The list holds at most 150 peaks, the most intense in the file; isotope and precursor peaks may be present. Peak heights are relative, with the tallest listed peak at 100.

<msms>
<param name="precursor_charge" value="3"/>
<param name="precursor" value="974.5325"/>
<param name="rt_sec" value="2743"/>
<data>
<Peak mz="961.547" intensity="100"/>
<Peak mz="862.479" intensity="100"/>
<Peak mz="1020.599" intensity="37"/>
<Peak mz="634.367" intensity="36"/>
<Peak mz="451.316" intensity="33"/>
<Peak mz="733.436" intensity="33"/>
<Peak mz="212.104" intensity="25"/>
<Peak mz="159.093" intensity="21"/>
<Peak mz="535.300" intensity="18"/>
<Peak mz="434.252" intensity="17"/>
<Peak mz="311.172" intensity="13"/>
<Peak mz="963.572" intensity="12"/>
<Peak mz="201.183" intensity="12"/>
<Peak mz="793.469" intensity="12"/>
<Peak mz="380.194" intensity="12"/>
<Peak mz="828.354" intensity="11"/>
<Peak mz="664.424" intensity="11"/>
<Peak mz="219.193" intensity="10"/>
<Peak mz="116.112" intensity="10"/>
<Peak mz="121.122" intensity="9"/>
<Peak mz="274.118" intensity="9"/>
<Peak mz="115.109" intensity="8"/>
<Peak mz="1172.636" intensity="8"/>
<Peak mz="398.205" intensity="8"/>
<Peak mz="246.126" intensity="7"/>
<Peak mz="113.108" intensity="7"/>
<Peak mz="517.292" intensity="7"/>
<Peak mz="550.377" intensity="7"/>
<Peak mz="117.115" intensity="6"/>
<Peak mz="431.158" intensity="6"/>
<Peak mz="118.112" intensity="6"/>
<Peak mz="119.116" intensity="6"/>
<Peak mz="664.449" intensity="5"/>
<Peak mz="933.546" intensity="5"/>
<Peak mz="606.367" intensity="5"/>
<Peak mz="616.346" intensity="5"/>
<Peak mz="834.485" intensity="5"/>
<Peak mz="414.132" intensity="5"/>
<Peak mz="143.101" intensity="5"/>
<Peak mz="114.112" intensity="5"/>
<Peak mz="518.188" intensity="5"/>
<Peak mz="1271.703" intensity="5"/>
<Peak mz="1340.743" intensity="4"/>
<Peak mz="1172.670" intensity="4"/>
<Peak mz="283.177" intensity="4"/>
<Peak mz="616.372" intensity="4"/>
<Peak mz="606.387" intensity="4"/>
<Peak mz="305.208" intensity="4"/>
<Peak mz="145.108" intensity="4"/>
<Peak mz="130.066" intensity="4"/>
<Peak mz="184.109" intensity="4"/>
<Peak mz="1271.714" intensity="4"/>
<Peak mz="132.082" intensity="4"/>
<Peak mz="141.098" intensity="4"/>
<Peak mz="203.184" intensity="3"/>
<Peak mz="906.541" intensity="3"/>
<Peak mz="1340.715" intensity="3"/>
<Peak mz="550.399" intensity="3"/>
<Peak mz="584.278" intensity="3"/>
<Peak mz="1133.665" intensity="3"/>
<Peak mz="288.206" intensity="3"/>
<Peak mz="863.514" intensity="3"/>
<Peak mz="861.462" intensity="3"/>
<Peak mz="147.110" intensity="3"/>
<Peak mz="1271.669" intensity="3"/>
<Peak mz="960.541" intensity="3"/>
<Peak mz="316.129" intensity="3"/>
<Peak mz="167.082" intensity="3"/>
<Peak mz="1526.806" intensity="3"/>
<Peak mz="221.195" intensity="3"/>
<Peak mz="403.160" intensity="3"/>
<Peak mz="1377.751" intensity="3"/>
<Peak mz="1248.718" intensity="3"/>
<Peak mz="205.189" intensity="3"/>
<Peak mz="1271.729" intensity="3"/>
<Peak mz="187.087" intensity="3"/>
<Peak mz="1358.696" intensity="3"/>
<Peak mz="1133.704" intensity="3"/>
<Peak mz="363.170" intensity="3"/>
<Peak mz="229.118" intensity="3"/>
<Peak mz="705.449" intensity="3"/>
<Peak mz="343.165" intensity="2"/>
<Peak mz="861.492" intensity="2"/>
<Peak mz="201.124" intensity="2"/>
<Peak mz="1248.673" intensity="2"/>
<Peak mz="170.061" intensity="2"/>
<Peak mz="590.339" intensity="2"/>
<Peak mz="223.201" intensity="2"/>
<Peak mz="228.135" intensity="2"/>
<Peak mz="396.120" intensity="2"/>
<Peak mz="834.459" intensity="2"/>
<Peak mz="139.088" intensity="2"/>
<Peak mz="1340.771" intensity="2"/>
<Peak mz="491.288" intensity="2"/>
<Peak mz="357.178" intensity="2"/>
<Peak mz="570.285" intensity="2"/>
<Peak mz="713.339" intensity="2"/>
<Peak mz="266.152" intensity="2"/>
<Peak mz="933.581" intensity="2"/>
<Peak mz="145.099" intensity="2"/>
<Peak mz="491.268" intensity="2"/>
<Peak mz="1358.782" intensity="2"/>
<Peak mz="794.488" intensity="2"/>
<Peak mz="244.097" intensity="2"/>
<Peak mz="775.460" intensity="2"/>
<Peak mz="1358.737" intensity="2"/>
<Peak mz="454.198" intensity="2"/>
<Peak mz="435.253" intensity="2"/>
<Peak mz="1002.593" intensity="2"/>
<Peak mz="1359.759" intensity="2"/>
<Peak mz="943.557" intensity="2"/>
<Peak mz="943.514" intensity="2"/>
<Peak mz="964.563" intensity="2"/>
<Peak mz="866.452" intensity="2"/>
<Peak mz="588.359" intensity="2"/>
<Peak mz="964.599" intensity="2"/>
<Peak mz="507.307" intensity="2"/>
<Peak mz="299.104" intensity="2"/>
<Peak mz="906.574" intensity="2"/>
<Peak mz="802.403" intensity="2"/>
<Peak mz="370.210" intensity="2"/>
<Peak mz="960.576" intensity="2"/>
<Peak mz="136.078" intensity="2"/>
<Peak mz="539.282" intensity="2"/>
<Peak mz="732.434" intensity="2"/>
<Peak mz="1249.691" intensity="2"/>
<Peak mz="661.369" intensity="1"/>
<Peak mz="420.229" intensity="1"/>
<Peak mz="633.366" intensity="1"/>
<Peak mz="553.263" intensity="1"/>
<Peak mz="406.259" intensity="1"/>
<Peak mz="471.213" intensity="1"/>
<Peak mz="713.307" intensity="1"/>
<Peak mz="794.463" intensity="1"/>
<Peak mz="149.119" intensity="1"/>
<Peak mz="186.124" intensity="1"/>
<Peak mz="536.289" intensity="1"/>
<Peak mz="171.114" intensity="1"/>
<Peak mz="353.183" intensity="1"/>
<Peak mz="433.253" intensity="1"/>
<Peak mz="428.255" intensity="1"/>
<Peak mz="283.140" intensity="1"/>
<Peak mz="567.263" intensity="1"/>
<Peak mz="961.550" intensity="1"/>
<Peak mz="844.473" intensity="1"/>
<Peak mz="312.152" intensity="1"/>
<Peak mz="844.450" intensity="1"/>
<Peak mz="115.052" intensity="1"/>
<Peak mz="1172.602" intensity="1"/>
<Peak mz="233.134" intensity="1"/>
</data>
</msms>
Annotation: b6 (961.547); b5 (862.479); y7 (1020.599); b3 (634.367); y1 (451.316); b4 (733.436); internal PN (212.104); immonium W (159.093); b2 (535.300); b1 (434.252); internal VPN (311.172); y6 (963.572); y4 (793.469); y3 (664.424); tag reporter (116.112); tag reporter (121.122); internal SW (274.118); tag reporter (115.109); b8 (1172.636); tag reporter (113.108); b2-H2O (517.292); y2 (550.377); tag reporter (117.115); internal WED (431.158); tag reporter (118.112); tag reporter (119.116); a6 (933.546); a3 (606.367); y9-NH3++ (616.346); a5 (834.485); tag reporter (114.112); internal SWED (518.188); b10-H2O (1340.743); internal PN-CO (184.109); b9 (1271.714); y5 (906.541); internal PNVSW (584.278); y8 (1133.665); internal WE (316.129); b11-H2O (1526.806); internal SWE (403.160); y10 (1377.751); y9 (1248.718); internal VE (229.118); internal TV (201.124); internal IGG (228.135); internal LEN (357.178); y4-H2O (775.460); b10 (1358.737); b1 isotope (435.253); y7-H2O (1002.593); y13-H2O++ (866.452); a2 (507.307); a1 (406.259); internal IG (171.114); b5-H2O (844.473)
Peptide call: [iTRAQ8plex]-ETVVEVPNVSWEDIGGLENVK[iTRAQ8plex]
Confidence: 0.99
Mods: an iTRAQ 8-plex tag on the N-terminus and an iTRAQ 8-plex tag on K21
Chemical formula: C116[13C]14H209N31[15N]2O42
Calculated monoisotopic mass: 2920.5643 Da
Precursor error: +3.9 ppm
Explained intensity: 71%

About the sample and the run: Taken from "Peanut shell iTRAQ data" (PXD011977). Origin (species): Arachis hypogaea. Conditions of this sample: run type: fraction series; material: shell; extract: high-pH reversed-phase peptide fraction; itraq channels: mixed treatment conditions. Enzyme used for proteolysis: trypsin. Acquisition was done on TripleTOF 5600.